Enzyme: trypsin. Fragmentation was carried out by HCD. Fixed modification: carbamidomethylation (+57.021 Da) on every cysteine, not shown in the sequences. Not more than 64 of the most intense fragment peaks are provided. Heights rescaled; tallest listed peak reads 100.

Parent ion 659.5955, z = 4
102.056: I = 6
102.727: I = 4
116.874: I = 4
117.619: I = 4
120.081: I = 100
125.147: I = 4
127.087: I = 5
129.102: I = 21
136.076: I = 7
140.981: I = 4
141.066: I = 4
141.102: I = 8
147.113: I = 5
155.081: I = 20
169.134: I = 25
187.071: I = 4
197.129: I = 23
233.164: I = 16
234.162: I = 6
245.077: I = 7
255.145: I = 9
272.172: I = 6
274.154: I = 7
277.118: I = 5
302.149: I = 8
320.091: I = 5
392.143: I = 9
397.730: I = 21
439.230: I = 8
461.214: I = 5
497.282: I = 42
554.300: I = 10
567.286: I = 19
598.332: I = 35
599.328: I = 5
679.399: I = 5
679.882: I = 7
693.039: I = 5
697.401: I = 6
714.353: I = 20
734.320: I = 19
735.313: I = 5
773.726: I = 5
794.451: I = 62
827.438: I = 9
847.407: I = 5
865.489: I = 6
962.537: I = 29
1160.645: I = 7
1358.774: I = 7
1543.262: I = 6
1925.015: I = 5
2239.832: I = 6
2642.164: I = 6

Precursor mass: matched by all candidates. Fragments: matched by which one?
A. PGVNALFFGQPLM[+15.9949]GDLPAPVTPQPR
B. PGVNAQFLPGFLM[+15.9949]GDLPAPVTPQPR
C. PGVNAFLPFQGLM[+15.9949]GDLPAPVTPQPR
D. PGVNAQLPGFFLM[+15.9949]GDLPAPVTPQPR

Answer: B (PGVNAQFLPGFLM[+15.9949]GDLPAPVTPQPR).

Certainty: secure
Peak labels: 272.172 [y2], 497.282 [y4], 598.332 [y5], 697.401 [y6], 794.451 [y7], 397.730 [y7++], 865.489 [y8], 962.537 [y9], 155.081 [b2], 439.230 [b5], 567.286 [b6], 714.353 [b7], 827.438 [b8], 255.145 [y2-NH3], 127.087 [a2], 169.134 [int(PV-CO)], 197.129 [int(PV)], 302.149 [int(PGF)], 320.091 [int(M[+15.9949]GD)], 461.214 [int(NAQF)], 120.081 [imm(F)]